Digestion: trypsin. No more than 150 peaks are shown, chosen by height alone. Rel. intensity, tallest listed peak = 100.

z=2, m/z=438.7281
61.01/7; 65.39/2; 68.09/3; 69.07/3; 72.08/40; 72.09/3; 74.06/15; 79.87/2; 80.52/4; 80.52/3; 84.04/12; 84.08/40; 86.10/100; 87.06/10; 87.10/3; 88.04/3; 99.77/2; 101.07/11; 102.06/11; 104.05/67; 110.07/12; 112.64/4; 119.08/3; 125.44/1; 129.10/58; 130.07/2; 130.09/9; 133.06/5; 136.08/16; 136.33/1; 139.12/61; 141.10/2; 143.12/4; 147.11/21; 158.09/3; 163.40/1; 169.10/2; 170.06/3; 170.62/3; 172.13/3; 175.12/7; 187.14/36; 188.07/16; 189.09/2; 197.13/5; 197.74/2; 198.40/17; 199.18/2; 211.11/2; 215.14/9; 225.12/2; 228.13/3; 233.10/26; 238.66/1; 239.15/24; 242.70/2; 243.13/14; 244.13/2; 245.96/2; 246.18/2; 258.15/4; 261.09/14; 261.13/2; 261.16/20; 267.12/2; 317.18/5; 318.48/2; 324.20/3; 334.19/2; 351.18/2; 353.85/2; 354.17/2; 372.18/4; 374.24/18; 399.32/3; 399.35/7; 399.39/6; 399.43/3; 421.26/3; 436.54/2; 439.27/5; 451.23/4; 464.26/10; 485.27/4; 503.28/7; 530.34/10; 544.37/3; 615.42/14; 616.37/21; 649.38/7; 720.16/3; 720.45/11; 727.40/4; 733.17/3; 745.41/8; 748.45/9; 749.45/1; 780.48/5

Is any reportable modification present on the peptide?
No modification to report.

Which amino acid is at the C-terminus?
It is lysine (K).

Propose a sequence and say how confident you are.
MELELNK [0.99]

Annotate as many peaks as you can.
147.11 y1 | 261.16 y2 | 374.24 y3 | 503.28 y4 | 616.37 y5 | 745.41 y6 | 261.09 b2 | 129.10 y1-H2O | 130.09 y1-NH3 | 244.13 y2-NH3 | 485.27 y4-H2O | 727.40 y6-H2O | 233.10 a2 | 354.17 int ELE-H2O | 372.18 int ELE | 84.04 imm E-H2O | 84.08 imm K-NH3 | 86.10 imm L/I | 87.06 imm N | 102.06 imm E | 104.05 imm M | 87.10 imm L/I iso1

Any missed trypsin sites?
No.

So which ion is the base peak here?
m/z 86.10 is identified as imm L/I, representing the immonium ion of leucine or isoleucine.

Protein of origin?
Putative cyln2 (Cytoplasmic linker protein-115) (Clip-115) (A0A3Q0KGG5), residues 420 to 426; number of other genes with the same peptide: 1.

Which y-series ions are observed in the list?
y1, y2, y3, y4, y5 and y6.